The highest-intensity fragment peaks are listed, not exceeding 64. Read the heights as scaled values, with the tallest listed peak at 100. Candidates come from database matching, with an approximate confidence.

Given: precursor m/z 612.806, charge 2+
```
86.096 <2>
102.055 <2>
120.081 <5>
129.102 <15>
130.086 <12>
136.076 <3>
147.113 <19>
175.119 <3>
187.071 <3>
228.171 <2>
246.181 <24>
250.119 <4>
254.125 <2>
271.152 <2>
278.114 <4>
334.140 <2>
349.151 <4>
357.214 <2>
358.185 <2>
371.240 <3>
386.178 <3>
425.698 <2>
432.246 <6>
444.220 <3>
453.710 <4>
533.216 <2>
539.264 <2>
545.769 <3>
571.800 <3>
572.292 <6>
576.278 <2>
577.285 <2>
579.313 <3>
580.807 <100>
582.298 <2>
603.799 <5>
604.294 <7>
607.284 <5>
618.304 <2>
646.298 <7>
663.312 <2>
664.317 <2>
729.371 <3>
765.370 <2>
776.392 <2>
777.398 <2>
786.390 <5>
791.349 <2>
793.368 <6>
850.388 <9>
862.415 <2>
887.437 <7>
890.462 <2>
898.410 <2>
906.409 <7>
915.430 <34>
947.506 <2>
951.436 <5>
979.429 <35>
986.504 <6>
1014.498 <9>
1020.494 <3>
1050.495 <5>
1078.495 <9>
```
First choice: NRDM[Oxidation]LFGEVK - very high, 99%
PTMs: oxidation on M4; Chemical formula: C52H85N15O17S; Monoisotopic mass: 1223.5969 Da; Share of listed intensity explained: 78%; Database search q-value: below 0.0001; Species: Pisum sativum
Explained peaks:
imm L/I 86.096
imm E 102.055
imm F 120.081
y(1)-H2O 129.102
y(1)-NH3 130.086
y(1) 147.113
y(2)-H2O 228.171
y(2) 246.181
b(2)-NH3 254.125
b(2) 271.152
internal FGE 334.140
y(3)-H2O 357.214
a(3) 358.185
b(3) 386.178
b(7)++ 425.698
y(4) 432.246
b(4) 533.216
y(5) 579.313
precursor-CH4SO++ 580.807
b(5)-CH4SO 582.298
precursor-H2O++ 603.799
precursor-NH3++ 604.294
a(5) 618.304
b(5) 646.298
b(6)-CH4SO 729.371
a(6) 765.370
b(7)-CH4SO 786.390
b(6) 793.368
b(7) 850.388
y(8)-CH4SO 890.462
b(8)-CH4SO 915.430
a(8) 951.436
b(8) 979.429
b(9)-CH4SO 1014.498
b(9) 1078.495

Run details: Species of origin: Lathyrus oleraceus. Sample details: material: chloroplast membrane fraction; extract: sucrose gradient membrane fraction, in-gel tryptic digest. The peptides result from digestion with trypsin. The mass spectrometer used for acquisition was Orbitrap Eclipse.